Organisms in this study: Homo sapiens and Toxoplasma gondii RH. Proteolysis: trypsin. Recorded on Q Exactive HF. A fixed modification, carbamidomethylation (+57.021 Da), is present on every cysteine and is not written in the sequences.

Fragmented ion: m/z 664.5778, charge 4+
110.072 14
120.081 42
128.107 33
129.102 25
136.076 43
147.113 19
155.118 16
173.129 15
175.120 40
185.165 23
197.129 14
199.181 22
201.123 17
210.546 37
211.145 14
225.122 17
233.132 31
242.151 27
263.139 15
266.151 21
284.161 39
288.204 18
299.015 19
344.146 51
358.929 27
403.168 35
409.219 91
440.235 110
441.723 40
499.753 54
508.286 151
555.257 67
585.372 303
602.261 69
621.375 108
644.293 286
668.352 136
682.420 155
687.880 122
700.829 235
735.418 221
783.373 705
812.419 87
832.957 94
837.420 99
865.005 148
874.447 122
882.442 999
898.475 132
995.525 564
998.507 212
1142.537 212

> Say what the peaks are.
{"y1": 175.120, "y3": 409.219, "y4": 508.286, "y5": 621.375, "y6": 735.418, "y7": 898.475, "y9": 1142.537, "b8": 998.507, "b8(2+)": 499.753, "b10(2+)": 644.293, "b11(2+)": 700.829, "int(LCE)": 403.168, "imm(H)": 110.072, "imm(F)": 120.081, "imm(Y)": 136.076}

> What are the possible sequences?
- M[Oxidation]KEHTELLCELIEDYNLVSFR 99%